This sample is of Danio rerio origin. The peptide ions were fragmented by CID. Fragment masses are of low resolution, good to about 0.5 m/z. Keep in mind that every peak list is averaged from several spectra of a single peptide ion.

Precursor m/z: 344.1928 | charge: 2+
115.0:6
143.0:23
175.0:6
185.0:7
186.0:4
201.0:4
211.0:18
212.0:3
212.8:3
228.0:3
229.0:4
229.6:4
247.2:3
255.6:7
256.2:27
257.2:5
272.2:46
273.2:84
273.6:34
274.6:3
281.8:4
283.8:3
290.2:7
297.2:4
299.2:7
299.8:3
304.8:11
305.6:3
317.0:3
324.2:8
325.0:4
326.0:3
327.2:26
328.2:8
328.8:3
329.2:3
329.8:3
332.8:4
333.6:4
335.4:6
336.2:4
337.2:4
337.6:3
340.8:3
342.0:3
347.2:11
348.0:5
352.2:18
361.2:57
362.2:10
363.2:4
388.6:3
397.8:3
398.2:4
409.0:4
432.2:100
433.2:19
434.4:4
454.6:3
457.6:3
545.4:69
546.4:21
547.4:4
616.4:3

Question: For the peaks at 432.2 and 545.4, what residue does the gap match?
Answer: The separation is 113.2, consistent with leucine or isoleucine (L/I) at residue mass 113.1.

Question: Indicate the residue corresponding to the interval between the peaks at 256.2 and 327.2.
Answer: The peaks are 71.0 apart, matching alanine (A) with residue mass 71.0.

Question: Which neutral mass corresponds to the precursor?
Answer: Applying (m/z − 1.00728) × 2 yields 686.371 Da.

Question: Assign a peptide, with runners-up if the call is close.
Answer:
#1 AAIAADR - 99%

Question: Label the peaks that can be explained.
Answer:
m/z 115.0: a(2)
m/z 143.0: b(2)
m/z 256.2: b(3)
m/z 273.2: y(5)²⁺
m/z 290.2: y(2)
m/z 327.2: b(4)
m/z 361.2: y(3)
m/z 362.2: y(3)+i
m/z 398.2: b(5)
m/z 432.2: y(4)
m/z 433.2: y(4)+i
m/z 545.4: y(5)
m/z 546.4: y(5)+i
m/z 616.4: y(6)

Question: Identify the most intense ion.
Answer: At m/z 432.2 the ion is y(4), which denotes the last 4 residues (AADR), charge 1+.

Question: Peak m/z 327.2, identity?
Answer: That peak, m/z 327.2, is b(4): the first 4 residues (AAIA), charge 1+.

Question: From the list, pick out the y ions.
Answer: y2, y3, y4, y5 and y6.